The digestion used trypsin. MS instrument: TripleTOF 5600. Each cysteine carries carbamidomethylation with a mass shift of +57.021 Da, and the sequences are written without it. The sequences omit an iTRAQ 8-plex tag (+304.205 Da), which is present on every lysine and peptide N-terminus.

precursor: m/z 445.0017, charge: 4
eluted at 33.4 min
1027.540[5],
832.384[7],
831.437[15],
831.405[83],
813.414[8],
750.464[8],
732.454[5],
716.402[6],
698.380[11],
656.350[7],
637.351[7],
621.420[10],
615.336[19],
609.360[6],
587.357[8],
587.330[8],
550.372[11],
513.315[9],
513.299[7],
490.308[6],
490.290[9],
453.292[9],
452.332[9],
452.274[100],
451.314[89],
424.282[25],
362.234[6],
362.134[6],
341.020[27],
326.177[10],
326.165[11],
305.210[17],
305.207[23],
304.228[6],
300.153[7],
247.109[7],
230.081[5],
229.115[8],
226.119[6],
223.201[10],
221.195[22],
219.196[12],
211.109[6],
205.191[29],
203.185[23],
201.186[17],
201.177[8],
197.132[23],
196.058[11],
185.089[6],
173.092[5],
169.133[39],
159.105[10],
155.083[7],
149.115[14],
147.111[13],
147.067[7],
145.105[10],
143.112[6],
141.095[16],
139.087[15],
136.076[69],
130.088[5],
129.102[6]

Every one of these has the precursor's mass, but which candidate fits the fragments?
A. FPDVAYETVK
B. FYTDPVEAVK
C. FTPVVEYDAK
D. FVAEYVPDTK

FYTDPVEAVK, candidate B. b and y ions matched: 2 for A, 8 for B, 2 for C and 2 for D.

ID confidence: firm
Annotated peaks: 136.076 is immonium Y, 229.115 is internal-VE, 300.153 is internal-VEA, 305.210 is intact tag, 424.282 is a1, 451.314 is y1, 452.274 is b1, 550.372 is y2, 587.357 is a2, 615.336 is b2, 621.420 is y3, 698.380 is b3-H2O, 716.402 is b3, 732.454 is y4-H2O, 750.464 is y4, 813.414 is b4-H2O, 831.405 is b4, 1027.540 is b6